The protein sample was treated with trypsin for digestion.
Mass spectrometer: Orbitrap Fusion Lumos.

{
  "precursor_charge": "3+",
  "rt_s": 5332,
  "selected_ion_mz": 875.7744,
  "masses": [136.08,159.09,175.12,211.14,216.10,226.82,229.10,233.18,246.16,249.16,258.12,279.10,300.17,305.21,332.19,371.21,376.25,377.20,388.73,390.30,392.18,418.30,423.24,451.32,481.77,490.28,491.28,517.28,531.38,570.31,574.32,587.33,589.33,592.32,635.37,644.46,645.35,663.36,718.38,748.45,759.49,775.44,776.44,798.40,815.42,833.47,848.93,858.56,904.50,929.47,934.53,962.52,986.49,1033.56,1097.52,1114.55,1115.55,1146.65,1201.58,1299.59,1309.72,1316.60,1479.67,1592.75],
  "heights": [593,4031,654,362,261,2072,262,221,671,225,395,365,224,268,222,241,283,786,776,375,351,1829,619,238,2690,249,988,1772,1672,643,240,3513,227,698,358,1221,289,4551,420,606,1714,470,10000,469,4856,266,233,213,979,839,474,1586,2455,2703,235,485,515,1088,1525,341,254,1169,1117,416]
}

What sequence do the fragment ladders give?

The precursor, m/z 875.7744 with charge state 3+, has neutral mass 2624.301 Da.

Starting from water plus a proton (19.018), the y series reads from the C-terminus:
y1 175.12: +156.10 = R
y2 246.16: +71.04 = A
y3 377.20: +131.04 = M
y4 490.28: +113.08 = L/I
y5 587.33: +97.05 = P
y6 718.38: +131.05 = M
y7 815.42: +97.04 = P
y8 929.47: +114.05 = N
y9 986.49: +57.02 = G
y10 1114.55: +128.06 = Q
y11 1201.58: +87.03 = S
y12 1316.60: +115.02 = D
y13 1479.67: +163.07 = Y
y14 1592.75: +113.08 = L/I
Gap from the last y ion to MH+: 1032.56 = an unresolved gap

Start at 1.007 (a proton) and follow the b series from the N-terminus:
b1 376.25: +375.24 = A with the terminal +304.21
b2 491.28: +115.03 = D
b3 592.32: +101.04 = T
b4 663.36: +71.04 = A
b5 776.44: +113.08 = L/I
b6 962.52: +186.08 = W
b7 1033.56: +71.04 = A
b8 1146.65: +113.09 = L/I

[TMTpro]-ADTALWALYDSQGNPMPLMAR, calculated mass 2624.305 Da, is the peptide that was matched. Caveat: nothing in these steps tells L from I.

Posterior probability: 99%
Annotated peaks: 136.08 -> imm Y, 159.09 -> imm W, 175.12 -> y1+, 211.14 -> int(PL), 216.10 -> int(SQ), 229.10 -> int(PM), 246.16 -> y2+, 258.12 -> int(WA), 279.10 -> int(YD), 300.17 -> int(LW), 305.21 -> whole tag, 371.21 -> int(ALW), 376.25 -> b1+, 377.20 -> y3+, 392.18 -> int(LYD), 490.28 -> y4+, 491.28 -> b2+, 570.31 -> y5-NH3+, 574.32 -> b3-H2O+, 587.33 -> y5+, 592.32 -> b3+, 635.37 -> a4+, 645.35 -> b4-H2O+, 663.36 -> b4+, 718.38 -> y6+, 748.45 -> a5+, 776.44 -> b5+, 798.40 -> y7-NH3+, 815.42 -> y7+, 929.47 -> y8+, 934.53 -> a6+, 962.52 -> b6+, 986.49 -> y9+, 1033.56 -> b7+, 1097.52 -> y10-NH3+, 1114.55 -> y10+, 1115.55 -> y10+ isotope, 1146.65 -> b8+, 1201.58 -> y11+, 1299.59 -> y12-NH3+, 1316.60 -> y12+, 1479.67 -> y13+, 1592.75 -> y14+